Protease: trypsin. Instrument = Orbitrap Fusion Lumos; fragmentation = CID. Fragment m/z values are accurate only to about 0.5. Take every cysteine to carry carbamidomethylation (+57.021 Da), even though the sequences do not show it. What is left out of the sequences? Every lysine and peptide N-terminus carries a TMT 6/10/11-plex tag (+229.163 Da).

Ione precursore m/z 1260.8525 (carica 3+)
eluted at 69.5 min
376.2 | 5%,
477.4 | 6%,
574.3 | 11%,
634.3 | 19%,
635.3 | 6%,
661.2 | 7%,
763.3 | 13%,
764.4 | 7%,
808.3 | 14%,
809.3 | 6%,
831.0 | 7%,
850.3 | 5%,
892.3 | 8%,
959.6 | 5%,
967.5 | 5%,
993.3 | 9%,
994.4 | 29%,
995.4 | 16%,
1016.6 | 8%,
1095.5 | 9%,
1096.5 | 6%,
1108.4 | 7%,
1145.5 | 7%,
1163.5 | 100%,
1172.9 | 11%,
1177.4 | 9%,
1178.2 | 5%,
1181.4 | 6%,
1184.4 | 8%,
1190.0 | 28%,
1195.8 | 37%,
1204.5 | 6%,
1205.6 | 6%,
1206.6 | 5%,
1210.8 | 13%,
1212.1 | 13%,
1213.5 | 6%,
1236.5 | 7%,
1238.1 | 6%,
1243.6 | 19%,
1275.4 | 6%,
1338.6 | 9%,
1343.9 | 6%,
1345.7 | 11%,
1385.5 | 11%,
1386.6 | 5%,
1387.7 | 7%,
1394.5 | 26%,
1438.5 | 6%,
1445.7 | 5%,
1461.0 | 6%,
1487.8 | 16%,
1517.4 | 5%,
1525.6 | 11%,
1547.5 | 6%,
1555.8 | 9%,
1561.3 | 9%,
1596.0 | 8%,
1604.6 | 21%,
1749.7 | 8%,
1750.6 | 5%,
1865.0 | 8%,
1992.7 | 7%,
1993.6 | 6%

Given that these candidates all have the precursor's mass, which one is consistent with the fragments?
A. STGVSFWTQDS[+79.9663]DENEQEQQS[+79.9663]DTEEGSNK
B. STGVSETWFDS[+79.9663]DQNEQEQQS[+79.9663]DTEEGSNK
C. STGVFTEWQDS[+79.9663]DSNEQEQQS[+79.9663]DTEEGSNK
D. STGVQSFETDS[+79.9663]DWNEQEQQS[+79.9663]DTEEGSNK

A. Ion matches (b and y): 21 for A, 16 for B, 15 for C and 14 for D.

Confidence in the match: 0.95
Ions assigned:
* 376.2 = y1
* 574.3 = b4
* 634.3 = y4
* 635.3 = y4 13C
* 661.2 = b5
* 763.3 = y5
* 764.4 = y5 13C
* 808.3 = b6
* 809.3 = b6 13C
* 831.0 = y12²⁺
* 892.3 = y6
* 959.6 = y14²⁺
* 967.5 = y15-H3PO4²⁺
* 993.3 = y7
* 994.4 = b7
* 995.4 = b7 13C
* 1016.6 = y15²⁺
* 1095.5 = b8
* 1096.5 = b8 13C
* 1108.4 = y8
* 1172.9 = y18-H3PO4²⁺
* 1177.4 = y9-H3PO4
* 1178.2 = y9-H3PO4 13C
* 1204.5 = b19-H3PO4²⁺
* 1275.4 = y9
* 1338.6 = b10
* 1345.7 = b21-H3PO4²⁺
* 1394.5 = b21²⁺ or y21²⁺
* 1438.5 = y22-H3PO4²⁺
* 1461.0 = b23-H3PO4²⁺
* 1604.6 = y25-H3PO4²⁺ or y24²⁺
* 1749.7 = b13
* 1750.6 = b13 13C
* 1992.7 = b15
* 1993.6 = b15 13C